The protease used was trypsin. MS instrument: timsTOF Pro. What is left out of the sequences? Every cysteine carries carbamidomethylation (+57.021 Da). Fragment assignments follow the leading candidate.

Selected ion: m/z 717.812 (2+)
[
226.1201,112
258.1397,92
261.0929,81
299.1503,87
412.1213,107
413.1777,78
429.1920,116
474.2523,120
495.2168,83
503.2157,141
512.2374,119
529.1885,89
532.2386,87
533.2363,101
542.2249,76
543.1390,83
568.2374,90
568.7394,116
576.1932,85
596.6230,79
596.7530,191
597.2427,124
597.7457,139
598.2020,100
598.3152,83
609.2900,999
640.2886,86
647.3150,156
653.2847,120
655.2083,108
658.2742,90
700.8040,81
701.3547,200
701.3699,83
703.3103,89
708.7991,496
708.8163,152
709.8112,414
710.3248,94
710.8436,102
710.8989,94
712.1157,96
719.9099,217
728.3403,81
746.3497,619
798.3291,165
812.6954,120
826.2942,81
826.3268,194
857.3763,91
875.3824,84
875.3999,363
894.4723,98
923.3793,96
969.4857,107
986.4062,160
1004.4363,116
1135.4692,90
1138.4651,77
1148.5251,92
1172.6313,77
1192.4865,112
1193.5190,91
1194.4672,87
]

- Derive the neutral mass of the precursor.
  The expression (m/z − 1.00728) × 2 evaluates to 1433.609 Da.

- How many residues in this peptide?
  12 amino acid residues.

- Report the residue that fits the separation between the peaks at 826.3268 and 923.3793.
  Peak-to-peak difference 97.0525; matches proline (P), residue mass 97.0528.

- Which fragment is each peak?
  512.2374 [y4], 609.2900 [y5 +P], 746.3497 [y6 +H], 875.3824 [y7 +E], 1004.4363 [y8 +E], 1135.4692 [y9 +M], 568.2374 [y9++], 1192.4865 [y10 +G], 596.7530 [y10++], 653.2847 [y11++ +L], 826.3268 [b7], 923.3793 [b8 +P], 495.2168 [y4-NH3], 728.3403 [y6-H2O], 857.3763 [y7-H2O], 429.1920 [y7-H2O++], 413.1777 [b4-H2O], 542.2249 [b5-H2O], 798.3291 [a7], 708.7991 [precursor-H2O++], 568.7394 [y9++ isotope]

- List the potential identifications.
  1. ELGMEEHPYSSR	99%